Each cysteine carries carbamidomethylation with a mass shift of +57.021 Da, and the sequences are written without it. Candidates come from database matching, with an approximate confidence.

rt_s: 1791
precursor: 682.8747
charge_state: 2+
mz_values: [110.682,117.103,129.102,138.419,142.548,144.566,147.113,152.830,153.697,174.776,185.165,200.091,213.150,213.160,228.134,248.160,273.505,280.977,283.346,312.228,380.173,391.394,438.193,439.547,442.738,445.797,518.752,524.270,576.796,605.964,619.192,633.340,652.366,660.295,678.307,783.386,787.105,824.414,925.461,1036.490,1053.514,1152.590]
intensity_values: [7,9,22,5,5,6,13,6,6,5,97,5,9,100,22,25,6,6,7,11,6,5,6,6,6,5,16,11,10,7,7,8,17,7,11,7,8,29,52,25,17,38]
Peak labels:
213.16 b2
185.17 a2
925.46 y8
1152.59 y10
824.41 y7
1036.49 y9-NH3
248.16 y2
228.13 internal VQ
129.10 y1-H2O
652.37 y5
1053.51 y9
518.75 y9-NH3^2
147.11 y1
524.27 y4
312.23 b3
576.80 y10^2
633.34 y11^2
Rank 1: VIVQTGDKFETK - 0.99
Mods: none
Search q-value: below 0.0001
Protein: Cellular retinoic acid-binding protein 1 (RBP2, A0A8P4K162)
Protein's organism: Dicentrarchus labrax
Measured neutral mass: 1363.735 Da
Order not shown by the fragments: G6-D7, F9-E10

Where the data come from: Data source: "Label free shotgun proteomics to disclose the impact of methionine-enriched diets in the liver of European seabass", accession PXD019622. Sample source (organism): Dicentrarchus labrax. Recorded for this sample: material: liver; time: 85 days of feeding. Digestion of the proteins employed trypsin. The instrument used was Q Exactive.